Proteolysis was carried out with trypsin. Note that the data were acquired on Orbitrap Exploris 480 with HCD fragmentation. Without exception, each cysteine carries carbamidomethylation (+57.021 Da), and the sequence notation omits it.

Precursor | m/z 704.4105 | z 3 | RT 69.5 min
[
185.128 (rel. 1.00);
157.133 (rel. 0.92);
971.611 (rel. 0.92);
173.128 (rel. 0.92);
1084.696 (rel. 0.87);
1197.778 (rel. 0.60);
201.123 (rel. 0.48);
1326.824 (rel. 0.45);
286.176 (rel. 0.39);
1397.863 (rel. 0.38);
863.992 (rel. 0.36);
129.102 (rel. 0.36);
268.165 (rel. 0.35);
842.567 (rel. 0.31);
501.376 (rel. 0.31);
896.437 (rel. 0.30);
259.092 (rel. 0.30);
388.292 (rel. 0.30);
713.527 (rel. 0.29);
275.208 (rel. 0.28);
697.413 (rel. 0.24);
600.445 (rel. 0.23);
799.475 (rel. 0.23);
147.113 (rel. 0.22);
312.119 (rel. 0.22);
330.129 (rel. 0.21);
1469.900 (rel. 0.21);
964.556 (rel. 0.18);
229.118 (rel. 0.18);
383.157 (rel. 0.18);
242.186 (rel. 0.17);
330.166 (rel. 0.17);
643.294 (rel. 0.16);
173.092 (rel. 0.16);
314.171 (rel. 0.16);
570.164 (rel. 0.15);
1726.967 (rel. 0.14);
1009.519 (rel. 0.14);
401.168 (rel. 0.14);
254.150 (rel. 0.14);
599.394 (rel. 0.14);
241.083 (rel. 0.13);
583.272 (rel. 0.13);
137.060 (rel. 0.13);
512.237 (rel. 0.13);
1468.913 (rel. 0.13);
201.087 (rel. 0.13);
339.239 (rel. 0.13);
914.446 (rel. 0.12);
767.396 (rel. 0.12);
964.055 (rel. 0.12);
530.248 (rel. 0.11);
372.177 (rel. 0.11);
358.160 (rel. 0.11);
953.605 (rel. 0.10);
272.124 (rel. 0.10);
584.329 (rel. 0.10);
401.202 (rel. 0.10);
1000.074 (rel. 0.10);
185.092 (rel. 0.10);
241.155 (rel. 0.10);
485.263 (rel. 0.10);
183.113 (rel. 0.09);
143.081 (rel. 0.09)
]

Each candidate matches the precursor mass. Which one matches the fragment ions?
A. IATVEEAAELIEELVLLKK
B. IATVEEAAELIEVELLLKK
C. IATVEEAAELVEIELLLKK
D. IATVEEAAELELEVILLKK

IATVEEAAELIEELVLLKK, option A. How many b and y ions match? 21 for A, 19 for B, 17 for C and 19 for D.

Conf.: 99%
Peak labels: 129.102 is y1-H2O; 143.081 is internal AA; 147.113 is y1; 157.133 is a2; 173.092 is internal AT; 173.128 is internal TV-CO; 183.113 is internal TV-H2O; 185.128 is b2; 201.087 is internal EA; 201.123 is internal TV; 229.118 is internal VE; 241.083 is internal EE-H2O; 242.186 is internal LK; 259.092 is internal EE; 268.165 is b3-H2O; 272.124 is internal EAA; 275.208 is y2; 286.176 is b3; 312.119 is internal EEA-H2O; 314.171 is internal AEL; 330.129 is internal EEA; 330.166 is internal TVE; 358.160 is internal VEE; 372.177 is internal IEE; 388.292 is y3; 401.168 is internal EEAA; 401.202 is internal ATVE; 485.263 is internal ELIE; 501.376 is y4; 599.394 is y10^2; 600.445 is y5; 713.527 is y6; 767.396 is b8-H2O; 799.475 is y14^2; 842.567 is y7; 863.992 is y15^2; 896.437 is b9-H2O; 914.446 is b9; 953.605 is y8-H2O; 964.055 is y17^2; 964.556 is y17^2+i; 971.611 is y8; 1009.519 is b10-H2O; 1084.696 is y9; 1197.778 is y10; 1326.824 is y11; 1397.863 is y12; 1468.913 is y13; 1726.967 is y15